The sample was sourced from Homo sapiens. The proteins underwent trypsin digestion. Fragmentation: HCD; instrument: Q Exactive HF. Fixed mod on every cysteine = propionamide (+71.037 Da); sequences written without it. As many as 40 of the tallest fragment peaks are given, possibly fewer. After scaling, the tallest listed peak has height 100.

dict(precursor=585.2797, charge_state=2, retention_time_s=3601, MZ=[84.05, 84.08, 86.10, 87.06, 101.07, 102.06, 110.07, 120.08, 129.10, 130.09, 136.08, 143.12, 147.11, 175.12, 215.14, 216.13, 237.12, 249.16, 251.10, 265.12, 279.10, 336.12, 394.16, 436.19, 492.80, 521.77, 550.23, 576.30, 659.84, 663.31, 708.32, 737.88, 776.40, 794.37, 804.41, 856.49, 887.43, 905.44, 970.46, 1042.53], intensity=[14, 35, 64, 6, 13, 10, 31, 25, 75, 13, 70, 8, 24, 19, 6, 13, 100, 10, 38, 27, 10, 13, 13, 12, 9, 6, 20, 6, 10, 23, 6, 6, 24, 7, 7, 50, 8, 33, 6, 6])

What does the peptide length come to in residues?
9 amino acid residues.

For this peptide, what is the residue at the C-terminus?
K = lysine.

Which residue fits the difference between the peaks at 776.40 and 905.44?
The interval measures 129.04 and matches glutamate (E), residue mass 129.04.

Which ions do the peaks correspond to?
147.11 (y1); 436.19 (y3); 550.23 (y4); 663.31 (y5); 776.40 (y6); 905.44 (y7); 265.12 (b2); 394.16 (b3); 129.10 (y1-18); 130.09 (y1-17); 887.43 (y7-18); 237.12 (a2); 84.05 (imm. E-18); 84.08 (imm. K-17); 86.10 (imm. L/I); 87.06 (imm. N); 102.06 (imm. E); 136.08 (imm. Y)

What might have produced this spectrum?
TYELLNCDK
Chance of being right: 0.99

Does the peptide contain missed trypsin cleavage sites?
Missed sites: 0.

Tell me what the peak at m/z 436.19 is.
The peak at m/z 436.19 is y3: the last 3 residues (CDK), charge 1+.

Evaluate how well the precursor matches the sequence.
From the calculated m/z, 585.2790, an error of +1.2 ppm follows.

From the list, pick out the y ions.
y1, y3, y4, y5, y6 and y7.